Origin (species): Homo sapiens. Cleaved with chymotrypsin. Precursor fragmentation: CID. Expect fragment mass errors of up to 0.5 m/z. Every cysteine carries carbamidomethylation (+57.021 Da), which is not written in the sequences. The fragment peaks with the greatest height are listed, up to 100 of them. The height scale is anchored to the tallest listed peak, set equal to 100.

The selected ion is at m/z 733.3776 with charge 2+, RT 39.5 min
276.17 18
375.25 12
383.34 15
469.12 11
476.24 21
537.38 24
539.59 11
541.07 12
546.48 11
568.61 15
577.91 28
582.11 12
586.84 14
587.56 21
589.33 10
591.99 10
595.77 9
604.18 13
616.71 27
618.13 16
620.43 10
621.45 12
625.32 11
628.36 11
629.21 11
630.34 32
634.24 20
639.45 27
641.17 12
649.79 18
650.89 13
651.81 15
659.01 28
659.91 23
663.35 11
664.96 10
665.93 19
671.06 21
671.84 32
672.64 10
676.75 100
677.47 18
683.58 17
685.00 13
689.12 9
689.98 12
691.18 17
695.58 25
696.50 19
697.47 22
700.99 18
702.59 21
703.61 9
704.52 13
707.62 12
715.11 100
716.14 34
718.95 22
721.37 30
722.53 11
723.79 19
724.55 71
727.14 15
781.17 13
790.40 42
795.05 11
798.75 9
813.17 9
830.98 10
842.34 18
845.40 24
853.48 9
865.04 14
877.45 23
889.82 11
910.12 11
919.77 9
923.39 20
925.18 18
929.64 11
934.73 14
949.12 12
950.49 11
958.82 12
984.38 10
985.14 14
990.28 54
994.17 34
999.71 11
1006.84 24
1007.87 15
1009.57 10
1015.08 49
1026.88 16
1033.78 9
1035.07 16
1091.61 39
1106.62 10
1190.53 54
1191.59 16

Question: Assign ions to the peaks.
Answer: y3 276.17, y4 375.25, y5 or a6 476.24, y6 589.33, b7 or y13^2 618.13, precursor-18^2 724.55, b9 790.40, b10 877.45, b11 990.28, b12 1091.61, y12 1106.62, b13 1190.53, b13 13C 1191.59

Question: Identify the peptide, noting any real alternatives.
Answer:
- SGSKSGNTASLTVSGL (confidence 0.99)

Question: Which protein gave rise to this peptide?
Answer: Immunoglobulin lambda-1 light chain (P0DOX8), residues 65 to 80 (shared; other genes: 1).